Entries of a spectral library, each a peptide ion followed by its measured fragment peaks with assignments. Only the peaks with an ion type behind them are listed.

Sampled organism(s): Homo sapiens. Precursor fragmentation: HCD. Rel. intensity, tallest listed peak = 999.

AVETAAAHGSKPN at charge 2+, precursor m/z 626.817
102.06 54 imm. E
110.07 132 imm. H
133.06 45 y1
143.12 861 a2
171.11 636 b2
195.09 45 int. HG
209.10 49 int. AH
213.09 170 y2-NH3
226.12 60 int. TAA-H2O
229.12 42 int. VE
230.11 999 y2
231.10 48 int. ET
244.13 93 int. TAA
273.16 28 int. GSK
282.12 44 int. HGS
284.12 51 int. ETA-H2O
300.16 166 b3
302.14 46 int. ETA
320.16 85 y6^2
341.18 26 y3-NH3
355.68 29 y7^2
358.21 57 y3
373.17 63 int. ETAA
383.19 98 b4-H2O
391.20 100 y8^2
401.20 85 b4
410.21 203 int. HGSK
426.72 103 y9^2
444.25 26 a5
445.24 50 y4
454.23 150 b5-H2O
468.73 29 y10-NH3^2
472.24 62 b5
477.24 179 y10^2
502.26 262 y5
525.27 61 b6-H2O
532.76 144 y11-H2O^2
541.77 207 y11^2
543.28 90 b6
591.30 68 y12^2
614.31 48 b7
617.81 117 parent-H2O^2
618.31 132 parent-NH3^2
622.29 43 y6-NH3
639.32 423 y6
693.33 26 y7-NH3
710.36 319 y7
751.37 105 b8
764.37 62 y8-NH3
781.39 330 y8
808.40 49 b9
835.41 84 y9-NH3
852.43 232 y9
895.43 84 b10
936.46 89 y10-NH3
953.48 302 y10
1005.51 49 b11-H2O
1023.52 266 b11
1064.51 66 y11-H2O
1065.50 106 y11-NH3
1082.52 266 y11
Confidence in the match: 99%

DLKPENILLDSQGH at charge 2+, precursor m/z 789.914
110.07 84 imm. H
156.08 220 y1
199.11 14 int. PE-CO
201.12 80 a2
213.10 176 y2
227.10 32 int. PE
229.12 19 b2
242.19 63 int. LK
324.13 19 y3-NH3
339.21 56 b3-H2O
341.15 75 int. PEN
357.22 29 b3
428.19 166 y4
454.23 58 int. PENI
543.22 181 y5
567.31 64 b10-H2O^2
576.32 18 b10^2
611.81 135 y11^2
656.31 166 y6
667.34 25 y12-NH3^2
675.86 249 y12^2
732.40 106 y13^2
769.39 189 y7
781.41 75 parent-NH3^2
793.43 18 b7-NH3
810.44 29 b7
882.48 34 y8
923.53 32 b8
996.52 103 y9
1125.56 31 y10
1204.61 36 y11-H2O
1205.60 82 y11-NH3
1222.62 999 y11
1423.77 21 b13
Confidence in the match: 99%

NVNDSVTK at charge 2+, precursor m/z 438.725
129.10 67 y1-H2O
130.09 31 y1-NH3
147.11 69 y1
169.10 155 int. SV-H2O
186.12 948 a2
187.11 16 int. SV
197.09 25 b2-NH3
214.12 169 b2
230.08 49 int. ND
230.15 40 y2-H2O
248.16 205 y2
299.10 96 int. NDS-H2O
317.11 41 int. NDS
347.23 44 y3
381.70 22 y7^2
416.18 20 int. VNDS
430.21 16 parent-NH3^2
434.26 157 y4
549.29 117 y5
645.32 42 y6-H2O
646.31 101 y6-NH3
663.33 999 y6
762.40 73 y7
Confidence in the match: 99%

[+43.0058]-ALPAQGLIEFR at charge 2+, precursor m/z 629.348
101.07 323 imm. Q
115.05 330 b1
120.08 62 imm. F
141.10 665 int. PA-CO
158.09 90 y1-NH3
169.10 576 int. PA
171.11 40 int. GL
175.12 370 y1
200.14 73 a2
228.13 327 b2
257.13 47 int. AQG
297.16 295 int. PAQ
299.17 75 int. QGL
322.19 627 y2
325.19 46 b3
354.18 67 int. PAQG
422.74 199 y7-H2O^2
451.23 224 y3
467.26 81 y8^2
515.79 161 y9^2
516.29 180 y9^2+i
564.32 339 y4
677.39 65 y5
734.42 844 y6
845.45 173 y7-NH3
862.48 748 y7
933.52 595 y8
1030.56 999 y9
Confidence in the match: 99%

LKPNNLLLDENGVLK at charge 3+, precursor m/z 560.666
129.10 578 y1-H2O
130.09 50 y1-NH3
147.11 96 y1
199.18 70 int. LL-CO
201.13 36 int. LD-CO
212.10 98 int. PN
217.08 23 int. DE-CO
227.18 34 int. LL
229.12 59 int. LD
242.19 119 b2
245.08 39 int. DE
260.20 159 y2
271.14 42 int. NGV
275.65 29 b5-NH3^2
284.17 72 b5^2
326.15 273 int. PNN
332.20 111 b6-NH3^2
340.71 93 b6^2
359.27 33 y3
388.74 38 b7-NH3^2
397.25 14 b7^2
416.14 91 int. DENG
416.29 115 y4
439.23 209 int. PNNL
444.25 30 y8^2
530.33 167 y5
550.30 160 b5-NH3
552.32 204 int. PNNLL
567.33 265 b5
641.37 72 y6-H2O
652.42 25 a6
659.38 318 y6
663.39 193 b6-NH3
665.40 95 int. PNNLLL
680.41 407 b6
756.39 28 y7-H2O
757.38 55 y7-NH3
774.40 894 y7
783.95 15 y14^2
793.50 238 b7
869.48 40 y8-H2O
887.49 999 y8
1000.58 231 y9
Confidence in the match: 99%